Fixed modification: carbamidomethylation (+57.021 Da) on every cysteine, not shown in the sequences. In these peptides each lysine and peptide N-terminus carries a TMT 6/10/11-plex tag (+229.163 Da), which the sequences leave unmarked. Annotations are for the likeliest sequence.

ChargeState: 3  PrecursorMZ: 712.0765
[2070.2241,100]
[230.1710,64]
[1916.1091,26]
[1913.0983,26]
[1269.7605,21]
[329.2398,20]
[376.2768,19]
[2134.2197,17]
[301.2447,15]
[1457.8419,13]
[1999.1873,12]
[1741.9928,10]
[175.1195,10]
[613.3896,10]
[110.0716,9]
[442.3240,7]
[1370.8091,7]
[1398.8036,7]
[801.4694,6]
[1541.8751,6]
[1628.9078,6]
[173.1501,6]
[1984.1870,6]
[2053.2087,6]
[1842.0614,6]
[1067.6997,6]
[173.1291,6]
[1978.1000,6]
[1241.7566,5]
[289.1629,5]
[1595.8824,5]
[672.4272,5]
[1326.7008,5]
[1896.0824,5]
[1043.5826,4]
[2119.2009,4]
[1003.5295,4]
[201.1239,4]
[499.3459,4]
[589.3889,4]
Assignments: 376.2768 y1 +K, 589.3889 y3 +NV, 329.2398 b1 +V, 442.3240 b2 +L, 499.3459 b3 +G, 613.3896 b4 +N, 1067.6997 b6 +PK, 1269.7605 b8 +SD, 1398.8036 b9 +E, 672.4272 y4-CH4SO, 801.4694 y5-CH4SO, 1003.5295 y7-CH4SO, 1457.8419 y9-CH4SO, 1628.9078 y11-CH4SO, 1741.9928 y12-CH4SO, 1595.8824 b11-CH4SO, 301.2447 a1, 1370.8091 a9, 2134.2197 prec, 230.1710 intact tag
Match: VLGNPKSDEM[Oxidation]NVK, 99%
PTMs: oxidation on M10; Theoretical neutral mass: 2133.2072 Da; Precursor mass error: +0.2 ppm; Matched intensity: 49%; Bonds covered: 9 of 12; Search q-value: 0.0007; Protein: Myosin light polypeptide 6 (MYL6, P60660); Residues: 51-63; Species: Homo sapiens; Precursor neutral mass: 2133.208 Da; Residues whose order the peaks leave open: P5-K6, S7-D8, N11-V12

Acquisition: The sample derives from Homo sapiens. The digesting enzyme was trypsin. Instrument of acquisition: Q Exactive HF-X. The software merged each recognised isotope cluster into one peak at charge 1.